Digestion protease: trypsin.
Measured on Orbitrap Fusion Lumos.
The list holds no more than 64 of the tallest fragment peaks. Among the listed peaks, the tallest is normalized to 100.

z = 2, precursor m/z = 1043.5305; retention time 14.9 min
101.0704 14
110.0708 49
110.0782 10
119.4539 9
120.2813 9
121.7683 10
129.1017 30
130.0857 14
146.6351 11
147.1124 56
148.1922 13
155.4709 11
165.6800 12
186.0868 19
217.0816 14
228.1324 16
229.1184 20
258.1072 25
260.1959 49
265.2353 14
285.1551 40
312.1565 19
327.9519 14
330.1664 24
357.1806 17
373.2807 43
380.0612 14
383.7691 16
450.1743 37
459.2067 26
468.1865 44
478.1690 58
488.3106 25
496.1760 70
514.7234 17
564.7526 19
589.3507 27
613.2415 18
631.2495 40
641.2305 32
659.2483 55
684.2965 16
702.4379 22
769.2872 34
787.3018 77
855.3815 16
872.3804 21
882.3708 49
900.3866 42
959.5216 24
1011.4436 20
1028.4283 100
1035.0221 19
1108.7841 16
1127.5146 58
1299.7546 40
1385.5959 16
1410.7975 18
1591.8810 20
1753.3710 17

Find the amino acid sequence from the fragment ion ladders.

Given a precursor m/z of 1043.5305 and a charge of 2+, the neutral mass equals 2085.046 Da.

From the C-terminus, the y series, with water plus one proton (19.018) as its origin:
y1 147.1124: +128.0946 = K
y2 260.1959: +113.0835 = L/I
y3 373.2807: +113.0848 = L/I
y4 488.3106: +115.0299 = D
y5 589.3507: +101.0401 = T
y6 702.4379: +113.0872 = L/I
y8 959.5216: +257.0837 = maybe C(+57.02) + P, or E + Q; order not shown
The last y ion falls 1126.53 short of MH+, which corresponds to a gap that this step does not resolve

Take a proton (1.007) as the start and read the b series from the N-terminus:
b? 496.1760: +495.1687 = a gap that this step does not resolve
b? 659.2483: +163.0723 = Y
b? 787.3018: +128.0535 = Q
b? 900.3866: +113.0848 = L/I
b? 1028.4283: +128.0417 = Q
b? 1127.5146: +99.0863 = V

What the steps support is <gap 495.1687>YQLQV<gap 257.0837>LTDLLK; they leave the rest open. L = Leu or Ile.

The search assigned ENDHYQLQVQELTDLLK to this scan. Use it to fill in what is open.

Gap 495.1687 -> ENDH (495.171)
Gap 257.0837 -> QE (257.101)
Calculated mass 2085.038 Da; observed 2085.046 Da.

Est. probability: 99%
Assigned peaks: 147.1124 = y1, 260.1959 = y2, 373.2807 = y3, 488.3106 = y4, 589.3507 = y5, 702.4379 = y6, 959.5216 = y8, 1299.7546 = y11, 496.1760 = b4, 659.2483 = b5, 787.3018 = b6, 900.3866 = b7, 1028.4283 = b8, 514.7234 = b8(2+), 1127.5146 = b9, 129.1017 = y1-H2O, 130.0857 = y1-NH3, 1410.7975 = y12-NH3, 478.1690 = b4-H2O, 641.2305 = b5-H2O, 769.2872 = b6-H2O, 882.3708 = b7-H2O, 684.2965 = b11-NH3(2+), 631.2495 = a5, 1035.0221 = p-NH3(2+), 217.0816 = int. TD, 228.1324 = int. QV, 229.1184 = int. DL, 258.1072 = int. QE, 312.1565 = int. LTD-H2O, 330.1664 = int. LTD, 459.2067 = int. ELTD, 101.0704 = Imm-Q, 110.0708 = Imm-H